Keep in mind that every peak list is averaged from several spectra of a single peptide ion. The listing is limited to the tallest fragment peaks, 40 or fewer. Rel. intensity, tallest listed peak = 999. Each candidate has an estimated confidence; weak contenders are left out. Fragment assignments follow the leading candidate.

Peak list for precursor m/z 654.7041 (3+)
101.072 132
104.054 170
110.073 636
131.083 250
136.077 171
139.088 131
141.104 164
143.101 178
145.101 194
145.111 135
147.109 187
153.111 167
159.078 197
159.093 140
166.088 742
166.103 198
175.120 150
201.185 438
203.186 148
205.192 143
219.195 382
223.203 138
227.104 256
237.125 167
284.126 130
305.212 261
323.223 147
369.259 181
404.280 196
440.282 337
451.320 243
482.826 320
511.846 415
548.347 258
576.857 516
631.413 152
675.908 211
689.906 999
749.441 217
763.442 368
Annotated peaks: 166.088 (y1), 237.125 (y2), 369.259 (b1²⁺), 482.826 (b3²⁺), 548.347 (b4²⁺), 576.857 (b5²⁺), 689.906 (b7²⁺), 763.442 (b8²⁺), 284.126 (int(GPE)), 104.054 (M immonium), 305.212 (tag ion)
Best match: [+304.2054]-K[+304.2054]LNMGPEFLSAF [firm]
Molecular formula: C77[13C]14H144N20[15N]2O23S | Share of listed intensity explained: 39% | Bonds covered: 8 of 11 | Protein match: Aspartate-semialdehyde dehydrogenase (asd, P0A9Q9) | Protein positions: 334-345 | Order not shown by the fragments: L2-N3, P6-E7, L9-S10

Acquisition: Sample origin: Escherichia coli. Fragmentation type: HCD.